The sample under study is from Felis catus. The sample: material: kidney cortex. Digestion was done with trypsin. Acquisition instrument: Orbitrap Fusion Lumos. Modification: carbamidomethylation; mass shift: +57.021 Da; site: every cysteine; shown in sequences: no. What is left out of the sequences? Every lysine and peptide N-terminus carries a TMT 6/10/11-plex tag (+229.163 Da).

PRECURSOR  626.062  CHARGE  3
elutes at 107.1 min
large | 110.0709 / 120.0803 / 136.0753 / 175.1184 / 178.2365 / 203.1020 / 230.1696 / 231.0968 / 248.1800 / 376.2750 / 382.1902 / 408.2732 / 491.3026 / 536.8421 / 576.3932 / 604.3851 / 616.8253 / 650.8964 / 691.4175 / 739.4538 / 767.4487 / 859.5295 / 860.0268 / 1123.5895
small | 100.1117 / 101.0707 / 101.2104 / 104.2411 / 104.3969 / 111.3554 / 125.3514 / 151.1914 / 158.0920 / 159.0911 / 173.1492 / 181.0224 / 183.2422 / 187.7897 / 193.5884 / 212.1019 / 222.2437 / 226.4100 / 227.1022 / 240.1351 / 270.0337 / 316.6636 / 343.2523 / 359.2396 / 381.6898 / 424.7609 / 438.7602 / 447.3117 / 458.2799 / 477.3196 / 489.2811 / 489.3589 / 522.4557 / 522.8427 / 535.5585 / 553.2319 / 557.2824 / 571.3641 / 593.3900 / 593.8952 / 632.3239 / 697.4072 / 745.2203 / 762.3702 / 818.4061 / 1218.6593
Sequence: IKDGSLIDSIK, probability 98%
Mods: only the fixed ones; Matched intensity: 27%; Source protein: PDZ domain-containing protein (GIPC2, A0ABI7XIZ9); Residues: 144-154; Measured neutral mass: 1875.164 Da; Order not shown by the fragments: K2-D3, G4-L6
Interpreted peaks:
230.1696,tag ion
343.2523,b1
376.2750,y1
408.2732,b3++
489.3589,y2
536.8421,b6++
576.3932,y3
593.3900,b7++
593.8952,b7++ isotope
650.8964,b8++
691.4175,y4